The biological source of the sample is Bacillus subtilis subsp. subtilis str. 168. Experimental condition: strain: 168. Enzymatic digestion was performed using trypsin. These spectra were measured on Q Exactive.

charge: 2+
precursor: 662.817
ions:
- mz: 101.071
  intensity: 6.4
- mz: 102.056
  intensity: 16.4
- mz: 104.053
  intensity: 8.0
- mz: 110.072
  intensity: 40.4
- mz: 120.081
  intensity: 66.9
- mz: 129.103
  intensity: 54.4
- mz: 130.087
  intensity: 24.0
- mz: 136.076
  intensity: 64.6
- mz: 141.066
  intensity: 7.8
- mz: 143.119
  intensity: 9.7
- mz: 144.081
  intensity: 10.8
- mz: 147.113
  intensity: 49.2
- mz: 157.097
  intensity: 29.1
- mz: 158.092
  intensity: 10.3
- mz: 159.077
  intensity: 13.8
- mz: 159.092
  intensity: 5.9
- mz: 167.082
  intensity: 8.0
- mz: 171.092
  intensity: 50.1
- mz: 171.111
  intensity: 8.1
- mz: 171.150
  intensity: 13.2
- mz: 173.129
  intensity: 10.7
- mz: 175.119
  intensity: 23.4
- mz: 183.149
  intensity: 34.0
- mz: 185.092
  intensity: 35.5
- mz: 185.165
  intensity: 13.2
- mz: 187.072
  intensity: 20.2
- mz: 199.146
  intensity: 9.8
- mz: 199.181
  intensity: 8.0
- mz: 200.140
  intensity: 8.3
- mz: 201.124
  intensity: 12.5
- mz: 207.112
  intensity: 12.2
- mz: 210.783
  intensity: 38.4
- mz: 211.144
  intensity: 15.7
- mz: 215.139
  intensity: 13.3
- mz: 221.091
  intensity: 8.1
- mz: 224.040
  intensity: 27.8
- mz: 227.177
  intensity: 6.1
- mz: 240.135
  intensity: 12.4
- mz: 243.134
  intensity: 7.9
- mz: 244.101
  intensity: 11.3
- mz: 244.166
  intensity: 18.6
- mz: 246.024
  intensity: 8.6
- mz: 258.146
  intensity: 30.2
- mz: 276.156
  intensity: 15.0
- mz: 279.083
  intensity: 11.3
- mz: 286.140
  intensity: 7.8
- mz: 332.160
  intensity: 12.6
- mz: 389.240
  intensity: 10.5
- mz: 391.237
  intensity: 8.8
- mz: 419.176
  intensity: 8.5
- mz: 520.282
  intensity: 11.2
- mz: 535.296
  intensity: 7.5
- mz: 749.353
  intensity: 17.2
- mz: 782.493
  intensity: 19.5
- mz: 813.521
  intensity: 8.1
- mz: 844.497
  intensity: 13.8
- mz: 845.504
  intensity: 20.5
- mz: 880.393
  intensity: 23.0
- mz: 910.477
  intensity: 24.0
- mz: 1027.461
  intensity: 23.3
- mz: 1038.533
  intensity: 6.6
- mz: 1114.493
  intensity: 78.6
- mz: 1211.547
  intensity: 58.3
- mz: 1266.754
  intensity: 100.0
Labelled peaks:
y1+	147.113
y2+	276.156
y3+	389.240
y4+	520.282
y6+	749.353
y7+	880.393
y8+	1027.461
y9+	1114.493
y10+	1211.547
b2+	211.144
y1-H2O+	129.103
y1-NH3+	130.087
y2-H2O+	258.146
a2+	183.149
int. PSF	332.160
imm. E	102.056
imm. M	104.053
imm. F	120.081
Leading candidate: IPSFMNDMLEK, tentative; else LPSFMNDMLEK, tentative
The sequence fits with Ile and with Leu.
Precursor neutral mass: 1323.619 Da